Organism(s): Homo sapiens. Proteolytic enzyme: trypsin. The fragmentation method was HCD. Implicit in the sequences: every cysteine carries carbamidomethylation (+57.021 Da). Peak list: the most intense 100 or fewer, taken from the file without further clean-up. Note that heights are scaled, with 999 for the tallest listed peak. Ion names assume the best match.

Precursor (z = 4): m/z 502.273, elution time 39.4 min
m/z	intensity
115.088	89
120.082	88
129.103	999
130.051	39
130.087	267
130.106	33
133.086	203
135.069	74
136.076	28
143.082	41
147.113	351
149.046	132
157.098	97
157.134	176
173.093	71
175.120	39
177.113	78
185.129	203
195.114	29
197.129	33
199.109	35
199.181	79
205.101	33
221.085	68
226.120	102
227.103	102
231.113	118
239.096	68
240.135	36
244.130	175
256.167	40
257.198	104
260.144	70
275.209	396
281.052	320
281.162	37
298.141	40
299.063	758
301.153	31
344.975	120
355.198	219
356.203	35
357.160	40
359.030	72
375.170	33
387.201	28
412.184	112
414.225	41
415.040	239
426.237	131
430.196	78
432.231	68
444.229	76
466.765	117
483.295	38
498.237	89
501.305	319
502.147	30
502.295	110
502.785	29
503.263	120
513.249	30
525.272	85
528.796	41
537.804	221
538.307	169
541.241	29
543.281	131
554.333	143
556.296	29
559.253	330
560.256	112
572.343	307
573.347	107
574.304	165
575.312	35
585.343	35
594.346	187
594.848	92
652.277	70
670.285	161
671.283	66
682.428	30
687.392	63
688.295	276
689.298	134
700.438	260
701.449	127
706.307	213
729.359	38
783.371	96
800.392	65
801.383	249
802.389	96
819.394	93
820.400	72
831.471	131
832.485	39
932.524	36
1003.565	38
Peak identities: 120.082: imm F; 129.103: y1-H2O; 130.087: y1-NH3; 130.106: y1-H2O 13C; 147.113: y1; 226.120: internal AAT-H2O; 244.130: internal AAT; 256.167: internal LAA; 257.198: y2-H2O; 275.209: y2; 298.141: internal APE; 301.153: internal KGD; 355.198: internal PEK; 356.203: internal PEK 13C; 375.170: internal AATM; 387.201: b3-H2O; 426.237: internal KAPE; 430.196: internal KGDE; 432.231: internal ATMK; 444.229: b4-H2O; 466.765: y8^2; 483.295: y4-H2O; 528.796: y10-H2O^2; 537.804: y10^2; 538.307: y10^2 13C; 554.333: y5-H2O; 559.253: b5-H2O; 560.256: b5-H2O 13C; 572.343: y5; 573.347: y5 13C; 585.343: y11-H2O^2; 594.346: y11^2; 594.848: y11^2 13C; 682.428: y6-H2O; 688.295: b6-H2O; 689.298: b6-H2O 13C; 700.438: y6; 706.307: b6; 801.383: b7-H2O; 802.389: b7-H2O 13C; 819.394: b7; 820.400: b7 13C; 831.471: y7; 932.524: y8; 1003.565: y9
Proposed peptide: EFKGDEILAATMKAPEKK
Est. probability: 0.99
Close rivals: nothing close
Modifications: none
Elemental formula: C89H148N22O28S
Theoretical neutral mass: 2005.0554 Da
Share of listed intensity explained: 55%
Bond coverage: 10 of 17
Measured neutral mass: 2005.063 Da
Residues the ladder does not order: E1-E6, A14-E16